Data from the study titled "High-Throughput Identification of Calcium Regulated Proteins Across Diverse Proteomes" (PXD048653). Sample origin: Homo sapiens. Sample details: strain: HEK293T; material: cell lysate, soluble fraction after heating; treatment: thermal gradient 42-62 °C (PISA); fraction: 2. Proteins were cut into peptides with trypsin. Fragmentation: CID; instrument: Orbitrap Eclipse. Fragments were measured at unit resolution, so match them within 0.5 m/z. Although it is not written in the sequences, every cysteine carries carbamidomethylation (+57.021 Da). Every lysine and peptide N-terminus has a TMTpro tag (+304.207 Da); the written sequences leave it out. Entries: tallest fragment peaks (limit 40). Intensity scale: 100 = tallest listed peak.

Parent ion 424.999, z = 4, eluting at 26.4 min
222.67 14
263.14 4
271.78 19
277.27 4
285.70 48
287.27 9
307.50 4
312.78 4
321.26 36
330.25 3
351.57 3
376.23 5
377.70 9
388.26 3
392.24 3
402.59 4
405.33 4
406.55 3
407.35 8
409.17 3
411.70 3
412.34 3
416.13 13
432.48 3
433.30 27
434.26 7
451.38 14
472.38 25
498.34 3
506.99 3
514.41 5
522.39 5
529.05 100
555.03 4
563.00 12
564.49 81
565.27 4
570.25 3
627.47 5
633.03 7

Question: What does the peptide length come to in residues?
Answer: Peptide length = 11 residues.

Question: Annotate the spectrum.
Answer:
ion	m/z
y3++ +LRR	222.67
y4++ +E	287.27
y6++ +QE	416.13
y7++ +L	472.38
y8++ +L	529.05
y9++ +A	564.49
y10++ +H	633.03
b1 +Q	433.30
b2 +H	570.25
b2++	285.70
b3++ +A	321.26
b4++ +L	377.70
b6++ +LQ	498.34
b7++ +E	563.00
b8++ +E	627.47
a1	405.33

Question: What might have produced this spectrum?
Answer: QHALLQEELRR - secure, 99%

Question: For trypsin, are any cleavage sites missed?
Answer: 1, namely after R10.

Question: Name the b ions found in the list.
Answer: b1, b2, b3, b4, b6, b7 and b8.

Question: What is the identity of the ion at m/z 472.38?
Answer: The annotation at m/z 472.38 is y7++, which stands for the last 7 residues (LQEELRR), charge 2+.